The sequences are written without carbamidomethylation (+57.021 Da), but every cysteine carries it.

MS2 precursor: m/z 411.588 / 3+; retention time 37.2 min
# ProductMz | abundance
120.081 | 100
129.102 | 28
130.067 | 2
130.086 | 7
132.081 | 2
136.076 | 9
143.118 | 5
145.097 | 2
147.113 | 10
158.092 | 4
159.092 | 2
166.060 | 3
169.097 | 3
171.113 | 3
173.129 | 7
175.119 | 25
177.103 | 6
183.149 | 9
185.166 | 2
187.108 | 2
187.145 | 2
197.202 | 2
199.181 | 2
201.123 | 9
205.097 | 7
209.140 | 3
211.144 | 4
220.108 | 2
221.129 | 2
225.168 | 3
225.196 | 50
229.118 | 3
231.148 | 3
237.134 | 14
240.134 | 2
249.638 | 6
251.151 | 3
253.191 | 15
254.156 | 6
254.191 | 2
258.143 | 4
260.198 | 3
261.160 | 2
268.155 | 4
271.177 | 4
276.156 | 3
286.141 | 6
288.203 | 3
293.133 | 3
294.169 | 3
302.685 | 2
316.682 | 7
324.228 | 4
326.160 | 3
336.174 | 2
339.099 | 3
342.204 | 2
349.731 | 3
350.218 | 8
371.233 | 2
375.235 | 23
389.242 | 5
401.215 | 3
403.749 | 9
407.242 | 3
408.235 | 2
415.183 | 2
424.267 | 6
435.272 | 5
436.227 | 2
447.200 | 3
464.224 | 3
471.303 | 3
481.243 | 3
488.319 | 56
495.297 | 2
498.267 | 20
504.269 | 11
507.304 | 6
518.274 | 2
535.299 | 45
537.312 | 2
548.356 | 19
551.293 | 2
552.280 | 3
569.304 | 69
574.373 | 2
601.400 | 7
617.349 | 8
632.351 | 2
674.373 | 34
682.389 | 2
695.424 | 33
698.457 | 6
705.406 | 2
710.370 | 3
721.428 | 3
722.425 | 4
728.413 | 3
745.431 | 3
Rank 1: VHIGQPLISIR
Confidence in the match: very high
Chemical formula: C56H97N17O14
Share of listed intensity explained: 28%
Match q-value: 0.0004
Stretches of unproven order: V1-H2
Fragment matches: 158.092 -> y1-NH3; 175.119 -> y1; 209.140 -> a2; 237.134 -> b2; 268.155 -> b5++; 271.177 -> y2-NH3; 288.203 -> y2; 316.682 -> b6++; 324.228 -> int(PLI); 349.731 -> y6++; 350.218 -> b3; 375.235 -> y3; 407.242 -> b4; 436.227 -> int(HIGQ); 488.319 -> y4; 507.304 -> a5; 518.274 -> b5-NH3; 535.299 -> b5; 601.400 -> y5; 632.351 -> b6; 698.457 -> y6; 728.413 -> b7-NH3; 745.431 -> b7

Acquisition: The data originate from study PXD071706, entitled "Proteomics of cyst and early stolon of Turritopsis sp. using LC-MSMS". The sample: organism: Turritopsis sp; material: early stolon; treatment: mechanical injury. The proteins underwent trypsin digestion. Fragmentation was carried out by HCD, with LTQ Orbitrap as the instrument.